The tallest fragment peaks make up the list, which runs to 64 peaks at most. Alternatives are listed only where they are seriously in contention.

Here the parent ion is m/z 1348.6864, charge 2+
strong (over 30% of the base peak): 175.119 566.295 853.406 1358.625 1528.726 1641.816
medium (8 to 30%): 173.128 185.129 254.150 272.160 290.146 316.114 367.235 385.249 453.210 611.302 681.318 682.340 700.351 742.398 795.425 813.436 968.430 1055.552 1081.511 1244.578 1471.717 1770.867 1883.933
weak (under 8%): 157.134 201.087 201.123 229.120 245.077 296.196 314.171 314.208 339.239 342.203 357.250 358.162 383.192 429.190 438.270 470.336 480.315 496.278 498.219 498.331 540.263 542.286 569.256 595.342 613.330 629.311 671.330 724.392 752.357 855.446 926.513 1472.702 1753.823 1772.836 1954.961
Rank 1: ALSILDEAIELGINYLDTADLYDR
Match confidence: 99%
Mass error: -0.4 ppm | Share of listed intensity explained: 83% | Bonds covered: 21 of 23 | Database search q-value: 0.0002 | Protein match: Uncharacterized oxidoreductase YqkF (yqkF, P54569) | Location: 30-53
Peak labels: 157.134 a2, 173.128 internal LS-CO, 175.119 y1, 185.129 b2, 201.087 internal EA, 201.123 internal LS, 229.120 internal LD, 245.077 internal DE, 254.150 b3-H2O, 272.160 b3, 290.146 y2, 296.196 internal LSI-H2O, 314.171 internal EAI, 314.208 internal LSI, 316.114 internal DEA, 342.203 internal ILD, 357.250 a4, 358.162 internal LDE, 367.235 b4-H2O, 385.249 b4, 453.210 y3, 470.336 a5, 480.315 b5-H2O, 498.331 b5, 566.295 y4, 595.342 b6-H2O, 681.318 y5, 724.392 b7-H2O, 742.398 b7, 752.357 y6, 795.425 b8-H2O, 813.436 b8, 853.406 y7, 926.513 b9, 968.430 y8, 1055.552 b10, 1081.511 y9, 1244.578 y10, 1358.625 y11, 1471.717 y12, 1528.726 y13, 1641.816 y14, 1753.823 y15-NH3, 1770.867 y15, 1883.933 y16, 1954.961 y17

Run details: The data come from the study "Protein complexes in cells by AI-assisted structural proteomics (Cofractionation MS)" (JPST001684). This sample is of Bacillus subtilis subsp. subtilis str. 168 origin. Protease used: trypsin. Acquisition was done on Q Exactive.